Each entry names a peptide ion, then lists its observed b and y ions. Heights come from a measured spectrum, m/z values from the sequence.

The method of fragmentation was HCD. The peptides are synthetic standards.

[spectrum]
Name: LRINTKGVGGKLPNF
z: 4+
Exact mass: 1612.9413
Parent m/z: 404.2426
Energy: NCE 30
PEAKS
166.09 <1.000> <y1>
249.16 <0.020> <b4(2+)>
270.19 <0.300> <b2>
280.13 <0.040> <y2>
299.69 <0.030> <b5(2+)>
363.73 <0.100> <b6(2+)>
375.57 <0.040> <b11(3+)>
377.18 <0.050> <y3>
392.25 <0.290> <b7(2+)>
413.26 <0.400> <b12(3+)>
441.78 <0.240> <b8(2+)>
445.61 <0.230> <b13(3+)>
470.29 <0.050> <b9(2+)>
483.63 <0.150> <b14(3+)>
497.32 <0.260> <b4>
498.80 <0.110> <b10(2+)>
562.85 <0.860> <b11(2+)>
598.37 <0.430> <b5>
619.39 <0.490> <b12(2+)>
726.46 <0.220> <b6>
783.48 <0.090> <b7>
882.55 <0.030> <b8>

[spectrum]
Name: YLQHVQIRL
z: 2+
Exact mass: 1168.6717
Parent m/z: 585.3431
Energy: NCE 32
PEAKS
277.15 <0.200> <b2>
288.20 <0.110> <y2>
383.24 <0.430> <y6(2+)>
401.29 <0.100> <y3>
405.21 <0.110> <b3>
447.27 <0.210> <y7(2+)>
503.81 <0.190> <y8(2+)>
519.80 <0.050> <b8(2+)>
529.35 <0.460> <y4>
542.27 <0.100> <b4>
628.41 <0.720> <y5>
641.34 <0.080> <b5>
765.47 <1.000> <y6>
769.40 <0.060> <b6>
882.48 <0.040> <b7>
893.53 <0.800> <y7>
1006.62 <0.060> <y8>

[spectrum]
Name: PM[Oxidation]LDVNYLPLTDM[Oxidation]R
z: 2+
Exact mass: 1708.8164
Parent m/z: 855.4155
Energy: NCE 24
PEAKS
245.10 <0.278> <b2>
322.15 <0.167> <y2>
358.18 <0.167> <b3>
473.21 <0.222> <b4>
538.23 <0.056> <y4>
572.27 <0.222> <b5>
686.32 <0.111> <b6>
748.37 <1.000> <y6>
849.38 <0.167> <b7>
861.45 <0.333> <y7>
962.47 <0.278> <b8>
1024.51 <0.167> <y8>
1138.56 <0.278> <y9>
1237.62 <0.111> <y10>
1352.65 <0.056> <y11>
1465.74 <0.111> <y12>

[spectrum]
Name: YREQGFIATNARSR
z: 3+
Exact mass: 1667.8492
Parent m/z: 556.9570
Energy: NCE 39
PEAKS
175.12 <0.410> <y1>
209.63 <0.020> <y3(2+)>
245.15 <0.090> <y4(2+)>
262.15 <0.210> <y2>
289.14 <0.020> <b4(2+)>
302.17 <0.080> <y5(2+)>
317.65 <0.060> <b5(2+)>
320.17 <0.170> <b2>
352.69 <0.130> <y6(2+)>
388.21 <0.230> <y7(2+)>
391.19 <0.090> <b6(2+)>
418.25 <0.040> <y3>
444.75 <0.160> <y8(2+)>
447.73 <0.020> <b7(2+)>
449.21 <0.120> <b3>
483.25 <0.030> <b8(2+)>
489.29 <0.070> <y4>
518.29 <0.100> <y9(2+)>
546.80 <0.460> <y10(2+)>
577.27 <0.090> <b4>
603.33 <0.130> <y5>
610.83 <0.370> <y11(2+)>
634.29 <0.810> <b5>
675.35 <0.640> <y12(2+)>
704.38 <0.240> <y6>
747.88 <0.030> <b13(2+)>
775.42 <0.190> <y7>
781.36 <1.000> <b6>
888.50 <0.040> <y8>
894.45 <0.240> <b7>
965.48 <0.120> <b8>
1066.53 <0.020> <b9>
1180.57 <0.020> <b10>

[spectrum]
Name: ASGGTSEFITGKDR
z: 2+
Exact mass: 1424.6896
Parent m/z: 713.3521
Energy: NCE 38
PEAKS
159.08 <0.170> <b2>
175.12 <0.540> <y1>
216.10 <0.100> <b3>
273.12 <0.100> <b4>
290.15 <0.130> <y2>
374.17 <0.040> <b5>
418.24 <0.060> <y3>
418.73 <0.050> <y7(2+)>
475.26 <0.440> <y4>
483.26 <0.020> <y8(2+)>
526.77 <0.060> <y9(2+)>
568.78 <0.020> <b12(2+)>
576.31 <1.000> <y5>
590.24 <0.020> <b7>
605.81 <0.040> <y11(2+)>
634.32 <0.060> <y12(2+)>
677.83 <0.050> <y13(2+)>
689.39 <0.720> <y6>
836.46 <0.910> <y7>
965.51 <0.470> <y8>
1052.54 <0.690> <y9>
1136.56 <0.020> <b12>
1153.58 <0.140> <y10>
1210.61 <0.090> <y11>
1267.63 <0.150> <y12>
1354.66 <0.020> <y13>

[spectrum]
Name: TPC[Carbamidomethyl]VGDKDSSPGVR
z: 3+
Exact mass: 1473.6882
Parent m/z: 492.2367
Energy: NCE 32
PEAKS
175.12 <0.110> <y1>
199.11 <0.150> <b2>
214.63 <0.310> <y4(2+)>
258.15 <0.030> <y5(2+)>
274.19 <0.010> <y2>
331.21 <0.140> <y3>
359.14 <0.060> <b3>
423.23 <0.130> <y8(2+)>
428.26 <1.000> <y4>
437.19 <0.070> <b8(2+)>
458.21 <0.060> <b4>
480.74 <0.030> <y9(2+)>
509.25 <0.350> <y10(2+)>
515.29 <0.240> <y5>
558.79 <0.390> <y11(2+)>
602.33 <0.480> <y6>
638.80 <0.690> <y12(2+)>
687.33 <0.320> <y13(2+)>
717.35 <0.330> <y7>
758.35 <0.010> <b7>
845.45 <0.060> <y8>
960.47 <0.020> <y9>
1017.50 <0.120> <y10>
1116.56 <0.030> <y11>